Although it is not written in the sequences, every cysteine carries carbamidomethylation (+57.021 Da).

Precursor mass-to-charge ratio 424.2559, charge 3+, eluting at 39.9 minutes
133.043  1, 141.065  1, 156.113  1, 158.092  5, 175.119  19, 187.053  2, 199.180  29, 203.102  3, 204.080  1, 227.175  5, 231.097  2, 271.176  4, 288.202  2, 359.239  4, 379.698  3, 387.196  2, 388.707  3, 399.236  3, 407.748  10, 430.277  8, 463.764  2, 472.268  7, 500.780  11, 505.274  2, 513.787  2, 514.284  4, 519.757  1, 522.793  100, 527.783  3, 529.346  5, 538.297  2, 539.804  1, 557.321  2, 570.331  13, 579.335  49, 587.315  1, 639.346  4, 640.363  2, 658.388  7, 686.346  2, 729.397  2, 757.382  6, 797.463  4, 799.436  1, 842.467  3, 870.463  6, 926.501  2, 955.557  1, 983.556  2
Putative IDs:
1) LLTEREVAALR (confidence 99%)
Modified residues: none
Calculated mass: 1269.7405 Da
Source protein: Filensin (BFSP1, Q12934)
Protein positions: 212-222
Measured neutral mass: 1269.746 Da
Assignments: 522.793 y9++, 579.335 y10++, 199.180 a2+, 175.119 y1+, 570.331 y10-H2O++, 407.748 y7++, 430.277 y4+, 658.388 y6+, 472.268 y8++, 158.092 y1-NH3+, 529.346 y5+, 227.175 b2+, 359.239 y3+, 514.284 y9-NH3++, 797.463 y7-NH3+, 271.176 y2-NH3+, 203.102 TE-CO internal, 399.236 y7-NH3++, 513.787 y9-H2O++, 231.097 TE internal, 288.202 y2+, 387.196 TER internal, 983.556 b9+, 926.501 y8-NH3+, 955.557 a9+

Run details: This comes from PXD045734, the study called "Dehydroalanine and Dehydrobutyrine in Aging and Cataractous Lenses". The sample material stems from Homo sapiens. Experimental condition: material: lens fiber cells; extract: urea-insoluble fraction; lens region: inner nucleus. The digesting enzyme was trypsin. Setup: Q Exactive, HCD.